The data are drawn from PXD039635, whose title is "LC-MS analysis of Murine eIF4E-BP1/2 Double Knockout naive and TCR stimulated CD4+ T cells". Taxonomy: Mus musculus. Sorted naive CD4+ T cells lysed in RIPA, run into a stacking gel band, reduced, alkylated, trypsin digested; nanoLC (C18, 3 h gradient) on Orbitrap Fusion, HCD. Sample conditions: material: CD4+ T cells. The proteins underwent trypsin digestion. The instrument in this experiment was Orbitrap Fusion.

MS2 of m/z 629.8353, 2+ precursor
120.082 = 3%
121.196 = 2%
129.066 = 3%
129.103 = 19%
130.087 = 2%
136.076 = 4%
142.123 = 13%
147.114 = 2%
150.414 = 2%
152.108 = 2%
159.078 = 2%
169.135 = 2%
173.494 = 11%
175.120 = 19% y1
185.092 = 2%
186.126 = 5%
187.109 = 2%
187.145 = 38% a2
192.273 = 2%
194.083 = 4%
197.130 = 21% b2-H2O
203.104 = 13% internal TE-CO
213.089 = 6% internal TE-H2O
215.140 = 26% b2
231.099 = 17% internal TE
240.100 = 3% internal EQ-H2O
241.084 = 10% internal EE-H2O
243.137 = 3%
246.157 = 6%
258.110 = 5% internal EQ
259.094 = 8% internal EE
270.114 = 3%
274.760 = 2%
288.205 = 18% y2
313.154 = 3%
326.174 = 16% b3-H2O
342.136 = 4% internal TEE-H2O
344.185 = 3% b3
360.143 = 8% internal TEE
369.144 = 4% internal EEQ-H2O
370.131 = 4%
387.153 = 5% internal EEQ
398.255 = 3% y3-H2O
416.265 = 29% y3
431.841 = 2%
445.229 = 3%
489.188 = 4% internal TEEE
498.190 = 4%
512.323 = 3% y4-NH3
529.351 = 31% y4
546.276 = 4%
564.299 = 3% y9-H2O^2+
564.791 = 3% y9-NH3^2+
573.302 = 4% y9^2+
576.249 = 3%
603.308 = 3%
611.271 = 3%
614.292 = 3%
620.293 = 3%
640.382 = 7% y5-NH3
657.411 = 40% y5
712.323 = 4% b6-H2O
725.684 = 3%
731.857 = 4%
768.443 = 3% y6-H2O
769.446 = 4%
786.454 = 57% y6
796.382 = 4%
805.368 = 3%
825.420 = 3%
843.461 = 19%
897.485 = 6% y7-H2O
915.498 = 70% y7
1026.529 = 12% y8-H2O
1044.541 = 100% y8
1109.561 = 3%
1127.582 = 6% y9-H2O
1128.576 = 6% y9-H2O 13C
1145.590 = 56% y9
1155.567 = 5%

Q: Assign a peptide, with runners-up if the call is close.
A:
  ITEEEQLQLR (prob. 99%)

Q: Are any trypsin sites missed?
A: It has none.